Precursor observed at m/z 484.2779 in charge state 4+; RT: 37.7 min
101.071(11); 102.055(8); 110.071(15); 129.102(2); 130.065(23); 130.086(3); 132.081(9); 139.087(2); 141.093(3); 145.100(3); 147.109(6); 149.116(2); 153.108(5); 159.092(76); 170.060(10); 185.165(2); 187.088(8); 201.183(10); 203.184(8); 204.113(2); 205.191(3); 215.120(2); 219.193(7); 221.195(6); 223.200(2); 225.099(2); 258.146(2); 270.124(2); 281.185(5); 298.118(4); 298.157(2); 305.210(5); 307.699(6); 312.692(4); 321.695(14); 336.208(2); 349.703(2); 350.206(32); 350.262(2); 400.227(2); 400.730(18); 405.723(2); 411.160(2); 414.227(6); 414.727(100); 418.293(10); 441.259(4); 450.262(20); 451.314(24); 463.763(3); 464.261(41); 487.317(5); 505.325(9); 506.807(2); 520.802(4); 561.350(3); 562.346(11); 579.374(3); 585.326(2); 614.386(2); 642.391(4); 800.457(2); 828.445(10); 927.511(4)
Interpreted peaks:
451.314: y1 +K(itraq8)
579.374: y2 +Q
418.293: b1 +(itraq8)-I
505.325: b2 +S
642.391: b3 +H
321.695: b3++
350.206: b4++ +G
828.445: b5 +E
414.727: b5++
927.511: b6 +V
464.261: b6++
520.802: b7++ +L
585.326: b8++ +E
562.346: y2-NH3
487.317: b2-H2O
312.692: b3-H2O++
405.723: b5-H2O++
614.386: a3
800.457: a5
225.099: internal SH
411.160: internal SHGE
101.071: imm Q
102.055: imm E
110.071: imm H
159.092: imm W
305.210: tag ion
Peptide: (itraq8)-ISHGEVLEWQK(itraq8)
P(correct): 0.99
Mods: an iTRAQ 8-plex tag on the N-terminus and an iTRAQ 8-plex tag on K11
Formula: C74[13C]14H140N22[15N]2O24
Precursor error: -3.0 ppm
Matched intensity: 67%
Cleavages seen: 10 of 10
Precursor neutral mass: 1933.082 Da
Order not fixed by the main ion series: none

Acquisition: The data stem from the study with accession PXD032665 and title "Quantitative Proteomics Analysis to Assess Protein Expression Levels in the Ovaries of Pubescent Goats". Sample organism: Capra hircus. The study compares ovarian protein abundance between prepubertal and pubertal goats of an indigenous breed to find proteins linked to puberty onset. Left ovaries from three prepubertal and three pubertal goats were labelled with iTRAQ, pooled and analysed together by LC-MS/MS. Sample details: strain: Anhui white goat; material: ovary; itraq mix: prepubertal and pubertal ovaries. Peptides were generated by digestion with trypsin. These spectra were measured on Q Exactive HF.